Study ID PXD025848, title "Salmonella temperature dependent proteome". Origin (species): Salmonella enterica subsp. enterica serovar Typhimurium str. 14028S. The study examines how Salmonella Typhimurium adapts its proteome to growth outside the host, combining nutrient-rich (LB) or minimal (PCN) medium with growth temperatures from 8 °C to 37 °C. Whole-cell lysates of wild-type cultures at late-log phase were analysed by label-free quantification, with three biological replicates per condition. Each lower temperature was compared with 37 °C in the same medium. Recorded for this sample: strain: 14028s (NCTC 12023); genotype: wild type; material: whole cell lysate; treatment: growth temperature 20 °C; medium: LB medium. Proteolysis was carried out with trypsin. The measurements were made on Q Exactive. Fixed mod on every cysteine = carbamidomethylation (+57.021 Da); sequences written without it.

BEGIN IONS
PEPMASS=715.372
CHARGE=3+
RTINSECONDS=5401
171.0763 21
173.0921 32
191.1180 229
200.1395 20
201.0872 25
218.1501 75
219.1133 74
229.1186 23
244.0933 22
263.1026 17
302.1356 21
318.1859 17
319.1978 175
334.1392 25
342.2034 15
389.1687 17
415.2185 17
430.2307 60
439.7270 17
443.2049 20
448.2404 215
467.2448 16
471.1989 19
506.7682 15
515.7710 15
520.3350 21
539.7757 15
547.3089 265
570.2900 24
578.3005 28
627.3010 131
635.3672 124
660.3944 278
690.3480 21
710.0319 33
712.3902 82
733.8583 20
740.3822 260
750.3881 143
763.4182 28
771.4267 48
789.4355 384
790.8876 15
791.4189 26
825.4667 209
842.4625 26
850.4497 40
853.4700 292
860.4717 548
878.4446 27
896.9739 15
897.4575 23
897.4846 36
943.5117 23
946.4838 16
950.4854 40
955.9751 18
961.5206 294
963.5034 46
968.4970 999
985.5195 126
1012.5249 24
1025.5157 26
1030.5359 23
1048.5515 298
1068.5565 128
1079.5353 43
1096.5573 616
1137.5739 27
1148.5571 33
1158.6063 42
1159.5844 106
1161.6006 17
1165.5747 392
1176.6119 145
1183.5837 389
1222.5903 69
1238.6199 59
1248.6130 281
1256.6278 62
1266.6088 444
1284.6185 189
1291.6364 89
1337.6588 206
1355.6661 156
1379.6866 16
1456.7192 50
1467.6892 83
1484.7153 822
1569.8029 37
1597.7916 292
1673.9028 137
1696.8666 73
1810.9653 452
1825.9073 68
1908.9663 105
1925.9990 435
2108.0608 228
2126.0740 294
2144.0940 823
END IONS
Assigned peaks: 173.0921 [internal-TA]; 191.1180 [a2]; 200.1395 [y2-H2O]; 201.0872 [internal-AE]; 218.1501 [y2]; 219.1133 [b2]; 229.1186 [internal-ID]; 244.0933 [internal-DQ]; 263.1026 [internal-FD]; 302.1356 [internal-TAE]; 319.1978 [y3]; 334.1392 [b3]; 342.2034 [internal-LID]; 389.1687 [internal-STAE]; 415.2185 [internal-TAEI]; 430.2307 [y4-H2O]; 443.2049 [a4]; 448.2404 [y4]; 471.1989 [b4]; 515.7710 [y10-H2O^2+]; 520.3350 [internal-HRLI]; 539.7757 [b9-H2O^2+]; 547.3089 [y5]; 627.3010 [b5]; 660.3944 [y6]; 712.3902 [a6]; 733.8583 [b13-H2O^2+]; 740.3822 [b6]; 771.4267 [y7-H2O]; 789.4355 [y7]; 790.8876 [b14-NH3^2+]; 842.4625 [y8-H2O]; 853.4700 [b7]; 860.4717 [y8]; 896.9739 [y16-H2O^2+]; 943.5117 [y9-H2O]; 950.4854 [b8-H2O]; 961.5206 [y9]; 963.5034 [y17^2+]; 968.4970 [b8]; 1030.5359 [y10-H2O]; 1048.5515 [y10]; 1068.5565 [a9]; 1079.5353 [b9-NH3]; 1096.5573 [b9]; 1158.6063 [y11-H2O]; 1159.5844 [y11-NH3]; 1165.5747 [b10-H2O]; 1176.6119 [y11]; 1183.5837 [b10]; 1291.6364 [y12]; 1337.6588 [b12-H2O]; 1355.6661 [b12]; 1456.7192 [a13]; 1467.6892 [b13-NH3]; 1484.7153 [b13]; 1569.8029 [a14]; 1597.7916 [b14]; 1673.9028 [y15]; 1696.8666 [b15]; 1810.9653 [y16]; 1825.9073 [b16]; 1925.9990 [y17]; 2144.0940 [p]
Matches:
- AFDHRLIDQSTAEIVETAK [99%]
Modified residues: none; Formula: C93H150N26O32; Calculated monoisotopic mass: 2143.0909 Da; Observed mass: 2143.094 Da; Stretches of unproven order: A1-F2, A18-K19